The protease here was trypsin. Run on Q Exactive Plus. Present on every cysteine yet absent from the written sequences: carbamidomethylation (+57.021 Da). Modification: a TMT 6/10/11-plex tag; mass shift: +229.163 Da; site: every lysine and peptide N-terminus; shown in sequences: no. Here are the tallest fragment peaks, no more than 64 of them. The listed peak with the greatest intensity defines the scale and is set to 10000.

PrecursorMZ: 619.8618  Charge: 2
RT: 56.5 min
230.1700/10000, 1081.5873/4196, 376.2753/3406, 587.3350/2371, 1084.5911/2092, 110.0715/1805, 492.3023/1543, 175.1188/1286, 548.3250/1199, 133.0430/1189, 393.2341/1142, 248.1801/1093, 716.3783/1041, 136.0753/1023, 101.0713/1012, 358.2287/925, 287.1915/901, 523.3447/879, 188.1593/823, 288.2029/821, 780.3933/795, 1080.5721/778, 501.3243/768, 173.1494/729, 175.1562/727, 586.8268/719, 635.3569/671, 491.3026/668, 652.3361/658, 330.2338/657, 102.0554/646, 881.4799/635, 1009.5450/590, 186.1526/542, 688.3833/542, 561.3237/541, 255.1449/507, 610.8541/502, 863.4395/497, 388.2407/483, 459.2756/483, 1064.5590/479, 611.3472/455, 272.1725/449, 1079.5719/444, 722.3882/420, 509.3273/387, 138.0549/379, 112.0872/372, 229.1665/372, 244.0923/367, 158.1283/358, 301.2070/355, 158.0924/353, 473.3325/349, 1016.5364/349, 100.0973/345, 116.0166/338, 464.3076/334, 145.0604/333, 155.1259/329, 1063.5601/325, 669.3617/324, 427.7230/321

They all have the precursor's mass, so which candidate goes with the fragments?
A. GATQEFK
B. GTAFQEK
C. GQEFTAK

Answer: A

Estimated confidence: 98%
Interpreted peaks:
376.2753,y1
523.3447,y2
287.1915,b1
358.2287,b2
459.2756,b3
587.3350,b4
716.3783,b5
863.4395,b6
635.3569,y3-17
330.2338,a2
688.3833,a5
610.8541,prec-18^2
611.3472,prec-17^2
101.0713,immonium Q
102.0554,immonium E
230.1700,whole tag